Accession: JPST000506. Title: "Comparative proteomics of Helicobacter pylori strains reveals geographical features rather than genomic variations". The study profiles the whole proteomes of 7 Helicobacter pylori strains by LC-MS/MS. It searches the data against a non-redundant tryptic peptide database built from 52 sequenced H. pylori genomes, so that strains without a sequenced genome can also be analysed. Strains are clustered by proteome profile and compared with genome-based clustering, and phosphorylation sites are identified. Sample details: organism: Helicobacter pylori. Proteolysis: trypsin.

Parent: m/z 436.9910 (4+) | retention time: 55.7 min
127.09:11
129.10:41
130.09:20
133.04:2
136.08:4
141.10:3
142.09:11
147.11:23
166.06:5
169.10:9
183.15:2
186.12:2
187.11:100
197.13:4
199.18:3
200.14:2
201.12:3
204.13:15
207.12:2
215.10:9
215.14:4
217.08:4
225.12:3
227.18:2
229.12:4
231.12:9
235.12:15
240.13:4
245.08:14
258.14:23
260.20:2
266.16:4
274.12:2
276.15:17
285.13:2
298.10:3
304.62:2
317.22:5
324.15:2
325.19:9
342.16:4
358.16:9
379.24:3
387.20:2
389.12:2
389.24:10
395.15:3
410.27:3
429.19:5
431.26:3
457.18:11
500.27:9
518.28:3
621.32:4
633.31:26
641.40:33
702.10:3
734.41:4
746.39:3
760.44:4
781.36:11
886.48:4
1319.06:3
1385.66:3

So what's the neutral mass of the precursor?
Taking the proton mass 1.00728 off the m/z and then multiplying by 4 gives 1743.935 Da.

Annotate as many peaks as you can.
129.10 = y1-H2O, 633.31 = y5, 258.14 = y2-H2O, 147.11 = y1, 130.09 = y1-NH3, 276.15 = y2, 389.24 = y3, 500.27 = b4, 358.16 = int(LDE), 621.32 = int(PHC(cam)LL), 266.16 = b2, 886.48 = b7, 734.41 = int(PHC(cam)LLL), 518.28 = y4, 746.39 = y6, 395.15 = int(PHC(cam)), 133.04 = imm(C(cam)), 387.20 = b6^2

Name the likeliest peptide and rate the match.
KHPHC(cam)LLLLDEIEK
P(correct): 99%
Lower-ranked matches: none close